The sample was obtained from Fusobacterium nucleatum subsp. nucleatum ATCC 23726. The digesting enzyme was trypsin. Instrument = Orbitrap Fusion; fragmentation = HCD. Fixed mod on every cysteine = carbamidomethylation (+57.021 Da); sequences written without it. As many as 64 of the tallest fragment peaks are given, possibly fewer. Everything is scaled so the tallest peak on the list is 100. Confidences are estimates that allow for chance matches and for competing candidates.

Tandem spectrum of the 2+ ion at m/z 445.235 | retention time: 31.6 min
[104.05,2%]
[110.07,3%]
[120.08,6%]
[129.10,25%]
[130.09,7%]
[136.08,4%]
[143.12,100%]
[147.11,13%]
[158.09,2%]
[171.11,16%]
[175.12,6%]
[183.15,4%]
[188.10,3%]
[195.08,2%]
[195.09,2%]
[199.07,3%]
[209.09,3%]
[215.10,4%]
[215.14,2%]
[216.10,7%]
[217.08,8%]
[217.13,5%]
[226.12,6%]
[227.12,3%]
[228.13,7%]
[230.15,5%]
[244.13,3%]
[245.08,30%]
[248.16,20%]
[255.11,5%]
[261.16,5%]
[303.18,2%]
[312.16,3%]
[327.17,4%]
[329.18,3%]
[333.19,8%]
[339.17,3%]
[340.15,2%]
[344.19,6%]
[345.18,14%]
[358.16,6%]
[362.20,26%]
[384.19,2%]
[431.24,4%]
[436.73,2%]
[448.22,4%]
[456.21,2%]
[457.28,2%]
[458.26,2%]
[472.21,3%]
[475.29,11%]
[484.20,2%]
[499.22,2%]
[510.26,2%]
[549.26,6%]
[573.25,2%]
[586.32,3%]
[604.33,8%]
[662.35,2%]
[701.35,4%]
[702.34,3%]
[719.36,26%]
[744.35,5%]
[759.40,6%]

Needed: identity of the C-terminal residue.
K = lysine.

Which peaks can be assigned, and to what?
{"y1-H2O": 129.10, "y1-NH3": 130.09, "a2": 143.12, "y1": 147.11, "b2": 171.11, "internal NT-CO": 188.10, "internal VD": 215.10, "internal NT": 216.10, "internal DE-CO": 217.08, "internal IN": 228.13, "y2-H2O": 230.15, "internal DE": 245.08, "y2": 248.16, "internal INT": 329.18, "internal DEI-H2O": 340.15, "y3-H2O": 344.19, "y3-NH3": 345.18, "internal DEI": 358.16, "y3": 362.20, "y4-H2O": 457.28, "y4-NH3": 458.26, "internal DEIN": 472.21, "y4": 475.29, "b5-H2O": 510.26, "y5-H2O": 586.32, "y5": 604.33, "y6-H2O": 701.35, "y6-NH3": 702.34, "y6": 719.36}

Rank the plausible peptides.
AVDEINTK (99%)

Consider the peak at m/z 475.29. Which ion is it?
The peak at m/z 475.29 belongs to y4, i.e. the last 4 residues (INTK), charge 1+.